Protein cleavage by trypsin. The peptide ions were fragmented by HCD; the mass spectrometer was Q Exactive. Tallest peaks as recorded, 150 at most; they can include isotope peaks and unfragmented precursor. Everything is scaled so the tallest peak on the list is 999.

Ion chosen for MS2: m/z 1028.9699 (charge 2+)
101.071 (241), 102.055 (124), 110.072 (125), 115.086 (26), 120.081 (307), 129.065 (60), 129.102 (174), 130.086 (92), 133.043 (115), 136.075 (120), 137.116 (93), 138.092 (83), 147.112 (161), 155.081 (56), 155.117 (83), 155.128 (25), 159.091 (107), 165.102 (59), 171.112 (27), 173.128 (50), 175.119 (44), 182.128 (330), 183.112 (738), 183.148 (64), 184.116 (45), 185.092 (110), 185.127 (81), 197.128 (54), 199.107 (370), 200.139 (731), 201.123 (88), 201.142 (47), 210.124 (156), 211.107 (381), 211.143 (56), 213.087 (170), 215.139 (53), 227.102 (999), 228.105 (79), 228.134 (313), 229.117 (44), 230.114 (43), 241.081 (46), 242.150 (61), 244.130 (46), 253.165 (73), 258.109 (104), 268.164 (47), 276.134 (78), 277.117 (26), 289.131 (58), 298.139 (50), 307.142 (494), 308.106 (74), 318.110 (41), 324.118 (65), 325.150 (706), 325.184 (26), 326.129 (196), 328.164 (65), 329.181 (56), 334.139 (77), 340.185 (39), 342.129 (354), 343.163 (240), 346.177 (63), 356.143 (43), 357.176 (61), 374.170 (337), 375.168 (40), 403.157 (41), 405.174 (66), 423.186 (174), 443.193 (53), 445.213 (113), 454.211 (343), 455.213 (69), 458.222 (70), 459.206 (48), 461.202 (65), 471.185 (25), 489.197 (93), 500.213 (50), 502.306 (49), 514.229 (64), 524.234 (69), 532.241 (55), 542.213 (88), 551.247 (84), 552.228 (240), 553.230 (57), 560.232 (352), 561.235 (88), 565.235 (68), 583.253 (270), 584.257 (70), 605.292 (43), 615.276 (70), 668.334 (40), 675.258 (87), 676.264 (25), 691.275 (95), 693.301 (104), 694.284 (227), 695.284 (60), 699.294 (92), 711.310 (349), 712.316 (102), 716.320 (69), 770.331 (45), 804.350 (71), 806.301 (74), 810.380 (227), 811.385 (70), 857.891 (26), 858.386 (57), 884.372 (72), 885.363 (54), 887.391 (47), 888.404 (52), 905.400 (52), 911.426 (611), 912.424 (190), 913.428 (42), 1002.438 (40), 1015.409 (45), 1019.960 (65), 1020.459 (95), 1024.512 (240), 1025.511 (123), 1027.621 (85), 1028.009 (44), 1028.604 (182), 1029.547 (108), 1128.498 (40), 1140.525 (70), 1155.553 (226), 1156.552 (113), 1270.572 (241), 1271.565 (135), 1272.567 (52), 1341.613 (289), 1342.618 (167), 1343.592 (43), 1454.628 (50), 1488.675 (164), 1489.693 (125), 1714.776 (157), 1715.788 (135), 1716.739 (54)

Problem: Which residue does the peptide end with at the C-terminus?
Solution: The residue is lysine (K).

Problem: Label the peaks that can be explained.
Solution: 147.11 y1, 307.14 y2, 454.21 y3, 583.25 y4, 711.31 y5, 810.38 y6, 911.43 y7, 1024.51 y8, 1155.55 y9, 1270.57 y10, 1341.61 y11, 1488.68 y12, 1714.78 y14, 857.89 y14^2+, 228.13 b2, 343.16 b3, 716.32 b6, 129.10 y1-H2O, 130.09 y1-NH3, 289.13 y2-H2O, 693.30 y5-H2O, 694.28 y5-NH3, 210.12 b2-H2O, 211.11 b2-NH3, 325.15 b3-H2O, 423.19 b4-NH3, 551.25 b5-H2O, 552.23 b5-NH3, 699.29 b6-NH3, 770.33 b7-NH3, 884.37 b8-H2O, 885.36 b8-NH3, 1015.41 b9-H2O, 1128.50 b10-H2O, 101.07 a1, 200.14 a2, 1019.96 precursor-H2O^2+, 1020.46 precursor-NH3^2+, 173.13 int TV-CO, 183.11 int TV-H2O, 185.09 int DP-CO, 197.13 int IT-H2O, 199.11 int PE-CO, 201.12 int TV, 213.09 int DP, 215.14 int IT, 227.10 int PE, 230.11 int QE-CO, 258.11 int QE, 277.12 int EF, 308.11 int FC(+57.02), 318.11 int ADM, 324.12 int DPE-H2O, 329.18 int TVQ, 334.14 int FAD, 342.13 int DPE, 346.18 int MIT, 357.18 int VQE, 374.17 int PEF, 405.17 int QEF, 458.22 int TVQE, 461.20 int DMIT, 489.20 int DPEF, 560.23 int PEFAD, 691.28 int PEFADM, 102.06 imm E, 120.08 imm F, 133.04 imm C(cam), 184.12 int TV-H2O isotope, 201.14 a2 isotope, 228.11 int PE isotope, 455.21 y3 isotope, 553.23 b5-NH3 isotope, 561.24 int PEFAD isotope, 584.26 y4 isotope, 695.28 y5-NH3 isotope, 712.32 y5 isotope, 811.39 y6 isotope, 912.42 y7 isotope, 913.43 y7 2nd isotope, 1025.51 y8 isotope, 1156.55 y9 isotope, 1271.57 y10 isotope, 1272.57 y10 2nd isotope, 1342.62 y11 isotope, 1715.79 y14 isotope

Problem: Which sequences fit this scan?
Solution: QVDPEFADMITVQEFC(+57.02)K, secure

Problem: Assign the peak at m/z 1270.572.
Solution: m/z 1270.572 is due to y10, that is, the last 10 residues (DMITVQEFCK), charge 1+.

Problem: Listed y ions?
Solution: y1, y2, y3, y4, y5, y6, y7, y8, y9, y10, y11, y12 and y14.

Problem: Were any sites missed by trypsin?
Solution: No.